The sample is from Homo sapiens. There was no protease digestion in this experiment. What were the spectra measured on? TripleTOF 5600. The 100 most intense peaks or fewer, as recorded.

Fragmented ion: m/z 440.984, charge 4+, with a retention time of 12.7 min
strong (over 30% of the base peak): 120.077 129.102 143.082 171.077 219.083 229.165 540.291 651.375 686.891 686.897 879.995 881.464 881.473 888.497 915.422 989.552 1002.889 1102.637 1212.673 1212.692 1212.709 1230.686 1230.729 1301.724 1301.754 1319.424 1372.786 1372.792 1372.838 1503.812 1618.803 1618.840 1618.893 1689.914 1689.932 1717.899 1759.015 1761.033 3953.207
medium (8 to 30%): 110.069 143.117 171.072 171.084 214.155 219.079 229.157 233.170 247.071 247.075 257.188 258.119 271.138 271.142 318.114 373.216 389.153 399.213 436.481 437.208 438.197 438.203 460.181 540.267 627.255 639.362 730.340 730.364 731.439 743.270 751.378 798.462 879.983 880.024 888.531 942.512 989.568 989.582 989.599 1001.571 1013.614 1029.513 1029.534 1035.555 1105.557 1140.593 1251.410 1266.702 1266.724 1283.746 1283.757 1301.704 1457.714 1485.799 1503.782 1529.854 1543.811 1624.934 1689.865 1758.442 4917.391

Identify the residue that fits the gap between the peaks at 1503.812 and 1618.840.
The observed gap, 115.028, agrees with the residue mass of aspartate (D), 115.027.

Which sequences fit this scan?
- AADMAAQITKRKWEAA (0.99)

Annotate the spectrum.
143.082  b2
258.119  b3
271.142  int(AAQ)
318.114  int(ADM)
389.153  b4
436.481  p-H2O++++
460.181  b5
540.291  y14+++
651.375  y11++
686.891  y12++
888.497  y7
989.552  y8
1102.637  y9
1140.593  b11-NH3
1212.692  y10-H2O
1230.686  y10
1283.746  y11-H2O
1301.724  y11
1372.786  y12
1485.799  y13-H2O
1503.812  y13
1618.840  y14
1689.865  y15

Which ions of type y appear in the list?
y7, y8, y9, y10, y11, y12, y13, y14 and y15.

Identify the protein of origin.
HLA class I histocompatibility antigen, A alpha chain (HLA-A, P04439), residues 159 to 174; number of other genes with the same peptide: 1.

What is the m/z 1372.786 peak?
Ion y12 is the peak at m/z 1372.786: the last 12 residues (AAQITKRKWEAA), charge 1+.

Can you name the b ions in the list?
b2, b3, b4 and b5.